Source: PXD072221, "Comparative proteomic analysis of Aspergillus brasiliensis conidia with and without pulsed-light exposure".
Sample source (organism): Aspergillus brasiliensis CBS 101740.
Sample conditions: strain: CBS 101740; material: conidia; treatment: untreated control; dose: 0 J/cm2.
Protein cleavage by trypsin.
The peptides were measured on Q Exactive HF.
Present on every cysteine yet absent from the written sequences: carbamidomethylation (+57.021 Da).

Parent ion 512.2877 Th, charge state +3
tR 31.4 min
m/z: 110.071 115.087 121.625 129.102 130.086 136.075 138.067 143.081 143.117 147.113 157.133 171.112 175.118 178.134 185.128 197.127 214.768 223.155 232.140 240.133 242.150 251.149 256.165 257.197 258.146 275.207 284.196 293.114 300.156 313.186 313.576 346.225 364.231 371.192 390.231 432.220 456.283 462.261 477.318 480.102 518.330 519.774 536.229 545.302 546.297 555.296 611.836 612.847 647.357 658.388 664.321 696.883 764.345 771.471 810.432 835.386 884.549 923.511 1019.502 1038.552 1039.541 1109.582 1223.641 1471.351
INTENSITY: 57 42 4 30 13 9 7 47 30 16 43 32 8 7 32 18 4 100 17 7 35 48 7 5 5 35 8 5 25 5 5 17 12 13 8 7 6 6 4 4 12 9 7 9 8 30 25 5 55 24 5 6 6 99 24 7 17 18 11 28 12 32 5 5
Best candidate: AAVALADLYEKDKK (secure)
PTMs: none; Precursor mass error: +0.7 ppm; Observed mass: 1533.841 Da; Order not fixed by the main ion series: Y9-E10
Fragment assignments:
- a2, 115.087
- y1-H2O, 129.102
- y1-NH3, 130.086
- immonium Y, 136.075
- b2, 143.081
- y1, 147.113
- b3, 242.150
- internal ALA, 256.165
- y2-H2O, 257.197
- y2, 275.207
- internal VAL, 284.196
- internal LAD, 300.156
- b4, 313.186
- internal ALAD, 371.192
- y3, 390.231
- y7++, 462.261
- y4, 518.330
- y8++, 519.774
- y9-H2O++, 546.297
- y9++, 555.296
- y10++, 611.836
- y11++, 647.357
- y12++, 696.883
- y6, 810.432
- y7, 923.511
- y8, 1038.552
- y9, 1109.582